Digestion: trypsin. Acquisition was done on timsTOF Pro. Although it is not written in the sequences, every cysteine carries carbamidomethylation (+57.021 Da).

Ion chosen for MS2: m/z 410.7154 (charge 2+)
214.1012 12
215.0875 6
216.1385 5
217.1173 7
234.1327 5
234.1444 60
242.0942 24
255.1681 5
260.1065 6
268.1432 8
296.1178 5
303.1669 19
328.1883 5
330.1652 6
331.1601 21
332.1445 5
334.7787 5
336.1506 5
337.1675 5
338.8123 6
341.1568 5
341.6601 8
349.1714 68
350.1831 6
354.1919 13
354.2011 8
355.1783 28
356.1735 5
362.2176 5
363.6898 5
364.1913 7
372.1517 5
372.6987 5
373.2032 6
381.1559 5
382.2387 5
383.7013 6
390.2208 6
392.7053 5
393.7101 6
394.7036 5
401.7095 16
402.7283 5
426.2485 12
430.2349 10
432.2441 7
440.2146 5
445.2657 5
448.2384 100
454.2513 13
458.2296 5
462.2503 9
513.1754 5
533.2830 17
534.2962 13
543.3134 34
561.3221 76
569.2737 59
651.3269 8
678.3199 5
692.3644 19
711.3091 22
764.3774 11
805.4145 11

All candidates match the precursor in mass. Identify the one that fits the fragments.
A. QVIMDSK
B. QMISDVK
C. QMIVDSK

C fits best. b and y ions matched to peaks: 3 for A, 4 for B and 6 for C.

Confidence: 99%
Identified fragments: 217.1173 -> y2-NH3; 234.1444 -> y2; 242.0942 -> b2-H2O; 260.1065 -> b2; 328.1883 -> int. IVD; 331.1601 -> y3-H2O; 332.1445 -> y3-NH3; 349.1714 -> y3; 355.1783 -> b3-H2O; 401.7095 -> precursor-H2O(2+); 448.2384 -> y4; 454.2513 -> b4-H2O; 543.3134 -> y5-H2O; 561.3221 -> y5; 569.2737 -> b5-H2O; 692.3644 -> y6